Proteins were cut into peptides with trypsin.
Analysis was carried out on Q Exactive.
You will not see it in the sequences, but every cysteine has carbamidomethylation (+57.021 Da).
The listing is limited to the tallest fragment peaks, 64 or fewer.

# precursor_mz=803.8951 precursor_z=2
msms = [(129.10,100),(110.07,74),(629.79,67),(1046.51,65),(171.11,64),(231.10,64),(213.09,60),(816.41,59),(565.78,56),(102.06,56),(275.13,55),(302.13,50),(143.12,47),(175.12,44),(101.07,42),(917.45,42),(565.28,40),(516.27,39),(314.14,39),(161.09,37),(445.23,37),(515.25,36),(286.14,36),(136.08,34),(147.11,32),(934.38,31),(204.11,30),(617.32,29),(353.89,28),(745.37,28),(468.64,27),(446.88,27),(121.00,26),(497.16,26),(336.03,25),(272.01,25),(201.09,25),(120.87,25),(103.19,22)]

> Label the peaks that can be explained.
- imm Q, 101.07
- imm E, 102.06
- imm H, 110.07
- y2, 161.09
- b2, 275.13
- internal ATE, 302.13
- b4, 445.23
- b10-NH3++, 515.25
- b5, 516.27
- b11-H2O++, 565.28
- b11-H2O++ M+1, 565.78
- b6, 617.32
- b12-H2O++, 629.79
- b7, 745.37
- b8, 816.41
- b9, 917.45
- b10, 1046.51

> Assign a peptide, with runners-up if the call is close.
HHVAATQATETEAVAA (prob. 99%)

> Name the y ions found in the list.
y2.

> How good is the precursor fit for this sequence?
Calculated m/z 803.8946 implies an error of +0.6 ppm.

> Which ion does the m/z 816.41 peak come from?
m/z 816.41 is assigned as b8, that is, the first 8 residues (HHVAATQA), charge 1+.